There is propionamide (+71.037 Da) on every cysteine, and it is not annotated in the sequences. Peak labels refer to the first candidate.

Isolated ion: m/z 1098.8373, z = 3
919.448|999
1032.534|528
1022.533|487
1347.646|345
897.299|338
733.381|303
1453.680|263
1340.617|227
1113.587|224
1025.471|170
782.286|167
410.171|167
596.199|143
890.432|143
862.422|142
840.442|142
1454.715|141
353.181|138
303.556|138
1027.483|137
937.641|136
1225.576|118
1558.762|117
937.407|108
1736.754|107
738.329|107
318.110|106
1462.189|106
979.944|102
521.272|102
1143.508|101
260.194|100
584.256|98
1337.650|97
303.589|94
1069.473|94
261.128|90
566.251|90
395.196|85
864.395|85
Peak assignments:
260.194  y2 +IK
733.381  y8
862.422  y9 +E
919.448  y10 +G
1032.534  y11 +L
1558.762  y15
318.110  b3 +AMD
596.199  b5 +YD
782.286  b6 +W
897.299  b7 +D
1736.754  b16
1113.587  y12-18
Candidates: {"AMDYDWDPEGTGLSVVYYTVLGEGSNSGAIK": "90%"}
Formula: C146H216N34O51S
Theoretical neutral mass: 3293.5074 Da
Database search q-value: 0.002
Protein match: Low-density lipoprotein receptor-related protein 2 (LRP2, F1N6H1)
Protein positions: 4083-4113
Protein's organism: Bos taurus
Stretches of unproven order: A1-D3, Y4-D5, P8-V16, Y17-V20, G24-A29, I30-K31

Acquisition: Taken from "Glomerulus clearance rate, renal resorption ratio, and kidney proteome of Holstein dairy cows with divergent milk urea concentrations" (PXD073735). Sample: Bos taurus. Sample details: strain: German Holstein; material: kidney cortex and medulla; medium: total mixed ration, 15% crude protein. Digestion was done with trypsin. MS used: Q Exactive HF.